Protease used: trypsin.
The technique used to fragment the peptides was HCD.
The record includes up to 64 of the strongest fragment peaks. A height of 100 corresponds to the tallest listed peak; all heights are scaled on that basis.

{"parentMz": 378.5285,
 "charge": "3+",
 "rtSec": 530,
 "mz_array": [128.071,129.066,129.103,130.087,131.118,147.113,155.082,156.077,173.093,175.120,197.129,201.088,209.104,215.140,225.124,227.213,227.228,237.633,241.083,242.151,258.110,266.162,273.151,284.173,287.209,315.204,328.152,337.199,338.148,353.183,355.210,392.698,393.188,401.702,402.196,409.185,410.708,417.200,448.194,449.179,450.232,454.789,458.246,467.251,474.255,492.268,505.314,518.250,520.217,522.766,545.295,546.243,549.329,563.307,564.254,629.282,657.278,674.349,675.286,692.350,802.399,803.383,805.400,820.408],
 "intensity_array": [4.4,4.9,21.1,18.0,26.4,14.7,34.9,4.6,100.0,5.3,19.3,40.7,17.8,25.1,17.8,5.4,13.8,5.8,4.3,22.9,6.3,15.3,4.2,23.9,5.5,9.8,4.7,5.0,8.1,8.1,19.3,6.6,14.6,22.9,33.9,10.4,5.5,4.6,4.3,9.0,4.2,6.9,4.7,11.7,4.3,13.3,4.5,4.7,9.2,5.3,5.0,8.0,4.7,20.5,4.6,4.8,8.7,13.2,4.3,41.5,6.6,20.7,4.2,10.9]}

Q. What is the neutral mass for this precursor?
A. Neutral mass: 1132.564 Da; formula: (m/z − 1.00728) × 3.

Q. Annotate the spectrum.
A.
147.113 → y1 +K
284.173 → y2 +H
355.210 → y3 +A
492.268 → y4 +H
563.307 → y5 +A
692.350 → y6 +E
820.408 → y7 +Q
410.708 → y7^2
467.251 → y8^2 +L
201.088 → b2 +AE
129.103 → y1-18
130.087 → y1-17
266.162 → y2-18
337.199 → y3-18
802.399 → y7-18
803.383 → y7-17
401.702 → y7-18^2
402.196 → y7-17^2
458.246 → y8-18^2
522.766 → y9-18^2
173.093 → a2
209.104 → internal AH
242.151 → internal LQ
258.110 → internal QE
338.148 → internal EAH
409.185 → internal EAHA
417.200 → internal AHAH

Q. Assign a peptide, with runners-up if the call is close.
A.
#1 AELQEAHAHK - firm

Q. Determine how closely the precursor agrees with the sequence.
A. A theoretical m/z of 378.5281 puts the error at +1.0 ppm.

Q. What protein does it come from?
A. Unconventional myosin-Vb (myo5b, A0A8M9P3E4), residues 988 to 997.